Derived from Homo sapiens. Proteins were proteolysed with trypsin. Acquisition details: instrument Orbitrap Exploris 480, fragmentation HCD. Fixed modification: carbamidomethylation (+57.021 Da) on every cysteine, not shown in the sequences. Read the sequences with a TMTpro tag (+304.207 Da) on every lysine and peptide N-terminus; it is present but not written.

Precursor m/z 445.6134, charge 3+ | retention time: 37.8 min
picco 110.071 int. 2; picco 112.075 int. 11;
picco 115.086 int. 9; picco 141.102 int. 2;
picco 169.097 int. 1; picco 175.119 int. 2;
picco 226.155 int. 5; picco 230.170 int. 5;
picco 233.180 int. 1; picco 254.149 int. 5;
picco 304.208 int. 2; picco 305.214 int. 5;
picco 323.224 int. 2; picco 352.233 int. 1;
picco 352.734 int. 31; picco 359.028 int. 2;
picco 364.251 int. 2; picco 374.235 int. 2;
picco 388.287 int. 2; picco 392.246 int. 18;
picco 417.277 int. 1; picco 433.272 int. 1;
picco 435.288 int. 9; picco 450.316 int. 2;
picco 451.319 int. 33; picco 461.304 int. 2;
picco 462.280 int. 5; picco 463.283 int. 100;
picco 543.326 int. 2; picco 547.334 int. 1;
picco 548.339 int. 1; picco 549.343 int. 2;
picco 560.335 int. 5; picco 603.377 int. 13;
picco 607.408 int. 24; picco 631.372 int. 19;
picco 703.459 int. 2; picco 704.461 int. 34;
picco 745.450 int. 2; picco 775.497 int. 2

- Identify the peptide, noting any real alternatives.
  APSAPVGK (confidence 90%)

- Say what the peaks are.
  451.32 (y_1), 607.41 (y_3), 304.21 (y_3²⁺), 704.46 (y_4), 352.73 (y_4²⁺), 775.50 (y_5), 560.34 (b_3), 631.37 (b_4), 603.38 (a_4), 141.10 (internal AP-CO), 169.10 (internal AP), 254.15 (internal PVG), 305.21 (cleaved tag)

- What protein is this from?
  Prostacyclin receptor (PTGIR, P43119), residues 335 to 342.

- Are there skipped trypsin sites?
  No missed cleavages.

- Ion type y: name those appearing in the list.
  y1, y3, y4 and y5.